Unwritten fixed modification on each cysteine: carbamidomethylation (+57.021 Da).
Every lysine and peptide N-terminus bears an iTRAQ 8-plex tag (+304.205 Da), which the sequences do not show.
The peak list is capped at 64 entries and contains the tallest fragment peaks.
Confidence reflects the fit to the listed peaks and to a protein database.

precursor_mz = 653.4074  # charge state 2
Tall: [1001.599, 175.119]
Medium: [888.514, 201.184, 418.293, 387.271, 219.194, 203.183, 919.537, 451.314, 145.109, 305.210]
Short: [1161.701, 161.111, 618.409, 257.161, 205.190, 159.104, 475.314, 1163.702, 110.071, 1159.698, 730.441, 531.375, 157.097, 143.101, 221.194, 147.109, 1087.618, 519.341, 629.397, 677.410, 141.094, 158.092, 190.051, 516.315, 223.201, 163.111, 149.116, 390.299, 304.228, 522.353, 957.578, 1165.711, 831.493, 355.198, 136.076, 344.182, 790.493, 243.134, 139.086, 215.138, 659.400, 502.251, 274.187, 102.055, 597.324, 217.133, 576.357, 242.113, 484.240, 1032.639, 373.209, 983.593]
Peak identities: 102.055: immonium E, 158.092: y1-17, 175.119: y1, 257.161: y2-17, 274.187: y2, 305.210: whole tag, 344.182: int(TLE), 373.209: int(GTTL), 387.271: y3, 390.299: a1, 418.293: b1, 475.314: b2, 516.315: y4, 576.357: b3, 629.397: y5, 659.400: b4-18, 677.410: b4, 730.441: y6, 790.493: b5, 831.493: y7, 888.514: y8, 919.537: b6, 1032.639: b7
Rank 1: LGTTLELVR
Posterior probability: 0.99
Modifications: only the fixed ones
Mass error: +2.4 ppm
Share of listed intensity explained: 40%
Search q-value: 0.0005
Measured neutral mass: 1304.800 Da
Order not shown by the fragments: none

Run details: Sample source (organism): Phaeodactylum tricornutum. Sample conditions: material: cells. Protease for the digest: trypsin. Instrument: LTQ Orbitrap Velos.